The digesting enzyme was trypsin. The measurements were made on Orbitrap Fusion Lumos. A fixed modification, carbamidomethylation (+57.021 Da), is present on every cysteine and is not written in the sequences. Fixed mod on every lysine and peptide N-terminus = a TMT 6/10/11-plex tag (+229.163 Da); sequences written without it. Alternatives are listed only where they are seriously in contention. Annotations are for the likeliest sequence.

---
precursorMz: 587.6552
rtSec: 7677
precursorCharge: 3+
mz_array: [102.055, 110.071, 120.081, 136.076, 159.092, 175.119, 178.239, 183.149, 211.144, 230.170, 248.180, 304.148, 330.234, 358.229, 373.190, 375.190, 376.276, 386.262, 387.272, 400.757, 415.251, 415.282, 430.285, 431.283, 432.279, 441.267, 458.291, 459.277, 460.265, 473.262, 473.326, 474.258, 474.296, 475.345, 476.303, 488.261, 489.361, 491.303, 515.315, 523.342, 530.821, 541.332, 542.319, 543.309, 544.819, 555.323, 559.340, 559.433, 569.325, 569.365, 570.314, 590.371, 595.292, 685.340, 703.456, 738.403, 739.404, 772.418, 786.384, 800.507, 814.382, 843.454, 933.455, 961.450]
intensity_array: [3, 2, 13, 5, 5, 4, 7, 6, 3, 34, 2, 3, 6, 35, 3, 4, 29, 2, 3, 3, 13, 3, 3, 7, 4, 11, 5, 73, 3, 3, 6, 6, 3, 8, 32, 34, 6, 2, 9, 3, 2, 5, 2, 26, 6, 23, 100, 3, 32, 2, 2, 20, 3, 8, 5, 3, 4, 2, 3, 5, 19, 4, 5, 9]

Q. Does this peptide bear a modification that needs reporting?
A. No modifications to list.

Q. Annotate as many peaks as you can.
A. 376.276 y1, 475.345 y2, 590.371 y3, 703.456 y4, 800.507 y5, 400.757 y5²⁺, 474.296 y6²⁺, 685.340 b3, 814.382 b4, 961.450 b5, 786.384 a4, 933.455 a5, 102.055 E immonium, 120.081 F immonium, 136.076 Y immonium, 230.170 tag ion

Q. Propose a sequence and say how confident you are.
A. YYEEFPIDVK - 0.99

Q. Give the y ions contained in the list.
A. y1, y2, y3, y4, y5 and y6.

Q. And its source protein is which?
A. N-acetylgalactosamine-6-sulfatase (GALNS, A0ABI7WMC6), residues 200 to 209.

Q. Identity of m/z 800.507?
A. At m/z 800.507 the ion is y5, which denotes the last 5 residues (PIDVK), charge 1+.

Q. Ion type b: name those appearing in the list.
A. b3, b4 and b5.